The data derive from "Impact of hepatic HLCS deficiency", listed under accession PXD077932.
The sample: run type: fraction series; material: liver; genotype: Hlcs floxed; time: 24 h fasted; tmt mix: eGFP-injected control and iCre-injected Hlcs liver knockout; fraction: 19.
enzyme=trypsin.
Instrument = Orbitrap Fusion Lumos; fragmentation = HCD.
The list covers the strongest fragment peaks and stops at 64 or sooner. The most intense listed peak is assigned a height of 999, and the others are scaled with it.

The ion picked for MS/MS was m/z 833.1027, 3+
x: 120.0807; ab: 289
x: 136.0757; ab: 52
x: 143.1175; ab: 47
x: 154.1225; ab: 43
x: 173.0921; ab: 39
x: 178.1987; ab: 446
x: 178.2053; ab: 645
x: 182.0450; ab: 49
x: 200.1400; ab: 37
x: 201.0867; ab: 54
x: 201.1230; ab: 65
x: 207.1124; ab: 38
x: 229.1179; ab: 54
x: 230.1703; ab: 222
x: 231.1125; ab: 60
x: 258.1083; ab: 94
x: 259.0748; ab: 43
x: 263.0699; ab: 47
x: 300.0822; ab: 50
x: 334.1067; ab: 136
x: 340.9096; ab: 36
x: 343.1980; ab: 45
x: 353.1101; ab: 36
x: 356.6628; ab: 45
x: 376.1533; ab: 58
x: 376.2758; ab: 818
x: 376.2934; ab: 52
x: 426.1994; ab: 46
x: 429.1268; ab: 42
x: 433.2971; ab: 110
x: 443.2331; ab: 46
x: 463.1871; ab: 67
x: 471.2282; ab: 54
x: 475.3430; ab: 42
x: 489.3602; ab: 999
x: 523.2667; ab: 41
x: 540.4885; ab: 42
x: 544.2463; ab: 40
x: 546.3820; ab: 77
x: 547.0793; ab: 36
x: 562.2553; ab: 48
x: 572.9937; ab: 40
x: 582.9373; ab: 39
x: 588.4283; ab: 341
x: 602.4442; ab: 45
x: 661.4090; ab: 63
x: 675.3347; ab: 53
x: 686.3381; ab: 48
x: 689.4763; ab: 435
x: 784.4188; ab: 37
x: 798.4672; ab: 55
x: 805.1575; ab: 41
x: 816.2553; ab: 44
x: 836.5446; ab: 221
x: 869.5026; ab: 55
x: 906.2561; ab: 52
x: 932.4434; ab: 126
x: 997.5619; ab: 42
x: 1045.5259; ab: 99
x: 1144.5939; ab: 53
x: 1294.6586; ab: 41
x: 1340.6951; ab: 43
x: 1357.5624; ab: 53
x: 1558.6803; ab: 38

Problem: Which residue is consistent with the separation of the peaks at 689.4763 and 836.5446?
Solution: They sit 147.0683 apart, and that matches phenylalanine (F) (residue mass 147.0684).

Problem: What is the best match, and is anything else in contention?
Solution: AEGISVEM(+15.99)VIVEDDSAFTVLK(+229.16) (secure)

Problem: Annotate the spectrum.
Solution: y1 = 376.2758 | y2 = 489.3602 | y3 = 588.4283 | y4 = 689.4763 | y5 = 836.5446 | b2 = 201.0867 | b3 = 258.1083 | b7 = 686.3381 | b9 = 932.4434 | b10 = 1045.5259 | b11 = 1144.5939 | a2 = 173.0921 | int. IS = 201.1230 | int. VE = 229.1179 | int. VEM(+15.99) = 376.1533 | int. SVEM(+15.99) = 463.1871 | immonium F = 120.0807 | tag ion = 230.1703